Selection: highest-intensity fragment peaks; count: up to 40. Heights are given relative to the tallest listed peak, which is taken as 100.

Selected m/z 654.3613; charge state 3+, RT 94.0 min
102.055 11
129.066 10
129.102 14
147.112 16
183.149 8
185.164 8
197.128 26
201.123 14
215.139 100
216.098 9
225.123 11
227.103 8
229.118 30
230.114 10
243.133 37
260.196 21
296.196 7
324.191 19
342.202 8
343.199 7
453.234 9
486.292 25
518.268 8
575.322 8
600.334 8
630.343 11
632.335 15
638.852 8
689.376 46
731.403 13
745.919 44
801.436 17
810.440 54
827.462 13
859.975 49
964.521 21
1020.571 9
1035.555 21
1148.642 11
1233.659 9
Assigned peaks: 147.112 [y1], 260.196 [y2], 486.292 [y4], 600.334 [y5], 827.462 [y7], 964.521 [y8], 1035.555 [y9], 1148.642 [y10], 638.852 [y11^2], 689.376 [y12^2], 745.919 [y13^2], 810.440 [y14^2], 859.975 [y15^2], 243.133 [b2], 342.202 [b3], 129.102 [y1-H2O], 630.343 [y11-NH3^2], 801.436 [y14-H2O^2], 225.123 [b2-H2O], 324.191 [b3-H2O], 453.234 [b4-H2O], 102.055 [a1], 215.139 [a2], 201.123 [VE-CO internal], 227.103 [PE internal], 229.118 [VE internal], 230.114 [TQ internal], 343.199 [LTQ internal]
Match: EIVELTQLAHNLNPELK (0.99)
Mods: none
Monoisotopic mass: 1960.0629 Da
Mass error: -0.4 ppm
Explained intensity: 83%
Order not shown by the fragments: E1-I2, N11-L12, P14-E15

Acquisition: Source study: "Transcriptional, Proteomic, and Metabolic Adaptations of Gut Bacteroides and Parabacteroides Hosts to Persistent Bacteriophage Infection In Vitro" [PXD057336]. Digestion was done with trypsin. Run on Orbitrap Exploris 480, fragmented with HCD.